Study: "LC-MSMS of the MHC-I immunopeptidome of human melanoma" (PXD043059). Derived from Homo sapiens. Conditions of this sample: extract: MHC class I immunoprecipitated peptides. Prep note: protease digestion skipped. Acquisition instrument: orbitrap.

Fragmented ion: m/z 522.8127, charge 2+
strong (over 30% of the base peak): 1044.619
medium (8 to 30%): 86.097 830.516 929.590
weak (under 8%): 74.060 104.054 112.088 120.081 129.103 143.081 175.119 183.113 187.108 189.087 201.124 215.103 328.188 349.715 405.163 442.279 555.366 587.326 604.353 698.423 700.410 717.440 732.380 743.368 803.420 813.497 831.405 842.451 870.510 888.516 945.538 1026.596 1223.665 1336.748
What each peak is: y1 +R = 175.12; y5 = 604.35; y6 +L = 717.44; y7 +L = 830.52; y8 +V = 929.59; b2 +DV = 215.10; b3 +L = 328.19; b8 = 870.51; y5-NH3 = 587.33; y6-NH3 = 700.41; y7-NH3 = 813.50; a2 = 187.11; precursor = 1044.62; immonium L/I = 86.10; immonium R-NH3 = 112.09
Possible sequences: {"DVLLSSVRR": "almost certain, 99%"}
PTMs: none | Theoretical neutral mass: 1043.6087 Da | Precursor error: +2.0 ppm | Explained intensity: 79% | Bonds covered: 5 of 8 | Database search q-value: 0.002 | Protein's organism: Homo sapiens | Observed mass: 1043.611 Da | Residues the ladder does not order: S5-R8